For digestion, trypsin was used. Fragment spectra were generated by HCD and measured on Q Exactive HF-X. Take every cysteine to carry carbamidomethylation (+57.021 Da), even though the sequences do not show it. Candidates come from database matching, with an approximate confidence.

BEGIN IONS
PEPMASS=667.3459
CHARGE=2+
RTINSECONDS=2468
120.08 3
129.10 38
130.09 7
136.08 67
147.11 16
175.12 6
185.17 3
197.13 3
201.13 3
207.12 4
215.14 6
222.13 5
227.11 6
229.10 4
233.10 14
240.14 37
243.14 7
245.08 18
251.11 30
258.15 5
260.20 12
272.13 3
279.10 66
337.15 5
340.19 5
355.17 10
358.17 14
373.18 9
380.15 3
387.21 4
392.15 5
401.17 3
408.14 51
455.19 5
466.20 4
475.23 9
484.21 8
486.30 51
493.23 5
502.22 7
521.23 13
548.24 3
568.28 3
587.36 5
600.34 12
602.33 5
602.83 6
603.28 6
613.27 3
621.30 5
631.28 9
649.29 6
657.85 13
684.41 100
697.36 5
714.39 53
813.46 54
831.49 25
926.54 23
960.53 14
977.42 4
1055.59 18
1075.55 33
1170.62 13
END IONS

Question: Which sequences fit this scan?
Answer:
1) YDELVNNPEIK	99%

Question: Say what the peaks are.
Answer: 147.11 = y1 +K, 260.20 = y2 +I, 486.30 = y4 +PE, 600.34 = y5 +N, 714.39 = y6 +N, 813.46 = y7 +V, 926.54 = y8 +L, 1055.59 = y9 +E, 1170.62 = y10 +D, 279.10 = b2 +YD, 408.14 = b3 +E, 521.23 = b4 +L, 129.10 = y1-H2O, 130.09 = y1-NH3, 697.36 = y6-NH3, 251.11 = a2, 380.15 = a3, 493.23 = a4, 215.14 = EL-CO internal, 227.11 = PE internal, 229.10 = NN internal, 243.14 = EL internal, 245.08 = DE internal, 340.19 = PEI internal, 358.17 = DEL internal, 455.19 = NNPE internal, 136.08 = imm Y
Likely also present: EKDEFPTPLTR [z=2] - 175.12 = y1, 258.15 = b2, 373.18 = b3, 502.22 = b4, 587.36 = y5, 649.29 = b5, 684.41 = y6, 831.49 = y7, 960.53 = y8, 1075.55 = y9